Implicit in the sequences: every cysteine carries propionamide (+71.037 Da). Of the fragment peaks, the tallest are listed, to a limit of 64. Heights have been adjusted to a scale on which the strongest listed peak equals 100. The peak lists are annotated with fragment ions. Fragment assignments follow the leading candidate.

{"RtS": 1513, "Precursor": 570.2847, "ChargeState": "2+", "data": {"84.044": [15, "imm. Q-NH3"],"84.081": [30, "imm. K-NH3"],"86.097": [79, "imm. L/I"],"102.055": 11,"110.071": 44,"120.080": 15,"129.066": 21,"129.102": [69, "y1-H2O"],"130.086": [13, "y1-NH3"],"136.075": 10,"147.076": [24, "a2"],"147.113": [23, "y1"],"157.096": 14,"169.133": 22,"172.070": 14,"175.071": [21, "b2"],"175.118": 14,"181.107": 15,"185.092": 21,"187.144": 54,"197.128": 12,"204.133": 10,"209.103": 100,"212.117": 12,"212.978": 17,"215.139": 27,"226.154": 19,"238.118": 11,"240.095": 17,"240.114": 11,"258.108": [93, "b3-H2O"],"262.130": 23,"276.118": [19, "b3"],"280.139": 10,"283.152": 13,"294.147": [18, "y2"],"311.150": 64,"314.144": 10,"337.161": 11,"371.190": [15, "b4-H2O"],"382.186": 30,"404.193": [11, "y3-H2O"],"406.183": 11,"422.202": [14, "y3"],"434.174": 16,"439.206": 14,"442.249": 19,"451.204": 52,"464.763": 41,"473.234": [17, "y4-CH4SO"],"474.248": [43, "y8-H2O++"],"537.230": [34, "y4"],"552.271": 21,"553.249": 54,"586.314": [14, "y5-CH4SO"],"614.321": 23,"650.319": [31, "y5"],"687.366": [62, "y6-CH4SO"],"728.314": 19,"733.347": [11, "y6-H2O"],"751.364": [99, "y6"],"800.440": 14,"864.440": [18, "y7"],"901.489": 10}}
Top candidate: SSTITLDQM[Oxidation]K
Probability: 0.99
Alternative assignments: -
PTMs: oxidation on M9 | Matched intensity: 45% | Cleavages seen: 8 of 9 | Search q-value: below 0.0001 | Precursor neutral mass: 1138.555 Da | Order not shown by the fragments: none

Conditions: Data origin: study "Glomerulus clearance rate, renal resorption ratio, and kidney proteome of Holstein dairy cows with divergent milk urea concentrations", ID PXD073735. The origin of the sample is Bos taurus. Experimental condition: strain: German Holstein; material: kidney cortex and medulla; medium: total mixed ration, 15% crude protein. Cleavage enzyme: trypsin. MS/MS acquired on Q Exactive HF.